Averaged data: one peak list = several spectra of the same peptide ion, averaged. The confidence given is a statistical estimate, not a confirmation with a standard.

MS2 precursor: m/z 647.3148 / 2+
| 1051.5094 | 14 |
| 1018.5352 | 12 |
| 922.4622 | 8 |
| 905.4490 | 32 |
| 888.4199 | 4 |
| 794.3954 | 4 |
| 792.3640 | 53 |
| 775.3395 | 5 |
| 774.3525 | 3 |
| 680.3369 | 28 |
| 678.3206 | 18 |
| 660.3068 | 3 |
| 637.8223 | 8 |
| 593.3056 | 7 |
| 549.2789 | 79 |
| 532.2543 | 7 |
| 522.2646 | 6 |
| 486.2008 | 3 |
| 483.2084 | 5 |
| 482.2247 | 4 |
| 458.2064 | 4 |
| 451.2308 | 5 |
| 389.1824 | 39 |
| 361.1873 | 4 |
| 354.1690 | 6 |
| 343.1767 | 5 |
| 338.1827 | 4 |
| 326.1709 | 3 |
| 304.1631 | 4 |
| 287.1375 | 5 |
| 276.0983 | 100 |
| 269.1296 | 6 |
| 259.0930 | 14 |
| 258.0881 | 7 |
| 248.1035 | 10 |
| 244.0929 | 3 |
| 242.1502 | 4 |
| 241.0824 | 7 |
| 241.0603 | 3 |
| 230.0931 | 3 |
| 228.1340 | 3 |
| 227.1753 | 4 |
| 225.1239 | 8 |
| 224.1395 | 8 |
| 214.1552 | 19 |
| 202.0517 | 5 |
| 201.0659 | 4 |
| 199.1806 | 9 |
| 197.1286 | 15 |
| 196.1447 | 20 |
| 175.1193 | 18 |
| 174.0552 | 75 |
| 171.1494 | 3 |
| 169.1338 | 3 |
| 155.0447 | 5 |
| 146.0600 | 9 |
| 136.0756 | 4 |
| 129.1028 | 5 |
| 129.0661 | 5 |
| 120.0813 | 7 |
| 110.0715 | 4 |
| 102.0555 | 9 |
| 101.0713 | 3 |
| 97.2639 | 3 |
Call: GW(diox)LLNEPNYR - almost certain, 99%
Calculated monoisotopic mass: 1292.6149 Da | Source protein: Protease 7 (ompT, P09169) | Position in protein: 138-147 | Organism: Escherichia coli | Order taken from the database: G1-W2, P7-N8
Peaks accounted for: immonium E at 102.0555, immonium Y at 136.0756, y1 at 175.1193, LL-CO internal at 199.1806, LL internal at 227.1753, LN internal at 228.1340, NE internal at 244.0929, a2 at 248.1035, b2-H2O at 258.0881, b2 at 276.0983, y2 at 338.1827, a3 at 361.1873, b3 at 389.1824, y4-NH3 at 532.2543, y4 at 549.2789, y5-H2O at 660.3068, y5 at 678.3206, y6-H2O at 774.3525, y6-NH3 at 775.3395, y6 at 792.3640, y7-NH3 at 888.4199, y7 at 905.4490, y8 at 1018.5352

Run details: Material from Escherichia coli was analysed. Fragmented using HCD.